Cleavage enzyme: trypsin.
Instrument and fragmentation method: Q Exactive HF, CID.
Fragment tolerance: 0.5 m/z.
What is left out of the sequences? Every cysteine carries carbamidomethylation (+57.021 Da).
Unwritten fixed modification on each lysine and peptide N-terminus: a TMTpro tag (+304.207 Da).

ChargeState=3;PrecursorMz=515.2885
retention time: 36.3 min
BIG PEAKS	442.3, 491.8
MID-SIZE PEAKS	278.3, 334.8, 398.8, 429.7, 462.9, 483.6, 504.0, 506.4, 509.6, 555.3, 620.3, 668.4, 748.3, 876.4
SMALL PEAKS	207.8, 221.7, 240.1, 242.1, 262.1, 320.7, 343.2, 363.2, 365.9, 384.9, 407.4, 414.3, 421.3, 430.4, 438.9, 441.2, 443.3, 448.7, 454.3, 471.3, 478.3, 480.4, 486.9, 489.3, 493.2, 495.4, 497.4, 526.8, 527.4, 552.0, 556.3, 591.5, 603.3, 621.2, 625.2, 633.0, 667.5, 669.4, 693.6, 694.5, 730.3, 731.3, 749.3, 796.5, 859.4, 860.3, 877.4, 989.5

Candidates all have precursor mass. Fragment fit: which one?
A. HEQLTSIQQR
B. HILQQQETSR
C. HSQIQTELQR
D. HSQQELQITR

The peptide is HILQQQETSR (B).

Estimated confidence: very high
Assignments:
b1^2: 221.7
y2: 262.1
b2^2: 278.3
b3^2: 334.8
y3: 363.2
b4^2: 398.8
a1: 414.3
y7-H2O^2: 429.7
y7^2: 438.9
b1: 442.3
b1 M+1: 443.3
b5^2: 462.9
y8^2: 495.4
p-H2O^3: 509.6
b6^2: 526.8
y9^2: 552.0
b2: 555.3
b2 M+1: 556.3
b7^2: 591.5
y5-NH3: 603.3
y5: 620.3
y5 M+1: 621.2
b3: 668.4
b3 M+1: 669.4
y6-H2O: 730.3
y6-NH3: 731.3
y6: 748.3
y6 M+1: 749.3
b4: 796.5
y7-NH3: 859.4
y7-NH3 M+1: 860.3
y7: 876.4
y7 M+1: 877.4
y8: 989.5